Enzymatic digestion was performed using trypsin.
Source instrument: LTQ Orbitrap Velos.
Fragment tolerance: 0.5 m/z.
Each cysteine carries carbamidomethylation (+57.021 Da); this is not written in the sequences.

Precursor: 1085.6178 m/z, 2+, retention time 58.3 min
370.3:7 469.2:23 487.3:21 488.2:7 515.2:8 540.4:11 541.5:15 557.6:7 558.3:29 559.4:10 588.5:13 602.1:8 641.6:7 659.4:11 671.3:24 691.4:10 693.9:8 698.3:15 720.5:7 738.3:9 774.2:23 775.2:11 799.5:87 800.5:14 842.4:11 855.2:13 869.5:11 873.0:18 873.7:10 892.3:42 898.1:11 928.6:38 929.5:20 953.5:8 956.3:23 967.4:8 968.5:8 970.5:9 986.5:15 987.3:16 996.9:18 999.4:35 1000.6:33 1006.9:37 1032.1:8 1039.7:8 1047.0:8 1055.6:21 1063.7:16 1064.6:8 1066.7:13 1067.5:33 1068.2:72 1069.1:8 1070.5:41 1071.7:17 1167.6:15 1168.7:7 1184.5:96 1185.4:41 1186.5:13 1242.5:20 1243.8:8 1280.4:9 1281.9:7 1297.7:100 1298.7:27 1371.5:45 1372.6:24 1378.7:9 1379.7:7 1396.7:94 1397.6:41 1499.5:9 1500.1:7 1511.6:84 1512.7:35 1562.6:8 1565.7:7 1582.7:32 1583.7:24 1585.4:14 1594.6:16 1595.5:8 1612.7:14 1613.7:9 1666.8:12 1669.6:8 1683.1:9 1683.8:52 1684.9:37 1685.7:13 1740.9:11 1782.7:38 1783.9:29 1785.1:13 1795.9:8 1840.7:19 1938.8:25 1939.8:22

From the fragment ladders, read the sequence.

The precursor ion at m/z 1085.6178 carries charge 2+, so its neutral mass is 2169.221 Da.

y ions, from the C-terminus, starting at water plus a proton (19.018):
y? 558.3: +539.3 = an unread stretch
y? 671.3: +113.0 = L/I
y? 799.5: +128.2 = K/Q
y? 928.6: +129.1 = E
y? 999.4: +70.8 = A
y? 1070.5: +71.1 = A
y? 1184.5: +114.0 = N
y? 1297.7: +113.2 = L/I
y? 1396.7: +99.0 = V
y? 1511.6: +114.9 = D
y? 1582.7: +71.1 = A
y? 1683.8: +101.1 = T
y? 1782.7: +98.9 = V
Subtracting the last y ion from MH+: 387.5 = an unread stretch

Series: b; read from: N-terminus; start: a proton (1.007):
b? 487.3: +486.3 = an unread stretch
b? 659.4: +172.1 = a gap that could be A + T, or D + G
b? 774.2: +114.8 = D
b? 986.5: +212.3 = a gap that could be D + P, or L/I + V
b? 1242.5: +256.0 = maybe K/Q + K/Q
b? 1371.5: +129.0 = E
b? 1499.5: +128.0 = K/Q
b? 1612.7: +113.2 = L/I
b? 1740.9: +128.2 = K/Q
b? 1938.8: +197.9 = a gap that could be P + T, or V + V
MH+ less water exceeds the last b ion by 213.4, corresponding to a gap that could be G + R, or N + V

Reading, N- to C-terminus: <387.5>VTADVLNAAE(K/Q)L(K/Q)<197.9><213.4> (unresolved stretches are given as masses). L = Leu or Ile.

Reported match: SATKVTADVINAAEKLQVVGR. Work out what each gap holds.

SATK accounts for the 387.5 gap (calc. 387.212).
VV accounts for the 197.9 gap (calc. 198.137).
GR accounts for the 213.4 gap (calc. 213.123).
Calculated mass 2169.212 Da; observed 2169.221 Da.

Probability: 99%
Explained peaks:
- b4-H2O, 370.3
- b5-H2O, 469.2
- b5, 487.3
- b5 13C, 488.2
- y5, 558.3
- y5 13C, 559.4
- b7, 659.4
- y6, 671.3
- b8, 774.2
- b8 13C, 775.2
- y7, 799.5
- y7 13C, 800.5
- y16++, 842.4
- b9-H2O, 855.2
- y17++, 892.3
- y8, 928.6
- y8 13C, 929.5
- b10-H2O, 968.5
- b10, 986.5
- y9, 999.4
- y19++, 1006.9
- y10, 1070.5
- y10 13C, 1071.7
- y11, 1184.5
- y11 13C, 1185.4
- b13, 1242.5
- y12, 1297.7
- y12 13C, 1298.7
- b14, 1371.5
- b14 13C, 1372.6
- y13-H2O, 1378.7
- y13, 1396.7
- y13 13C, 1397.6
- b15, 1499.5
- y14, 1511.6
- y14 13C, 1512.7
- y15-NH3, 1565.7
- y15, 1582.7
- y15 13C, 1583.7
- b16-H2O, 1594.6
- b16-H2O 13C, 1595.5
- b16, 1612.7
- b16 13C, 1613.7
- y16-NH3, 1666.8
- y16, 1683.8
- y16 13C, 1684.9
- b17, 1740.9
- y17, 1782.7
- b19, 1938.8
- b19 13C, 1939.8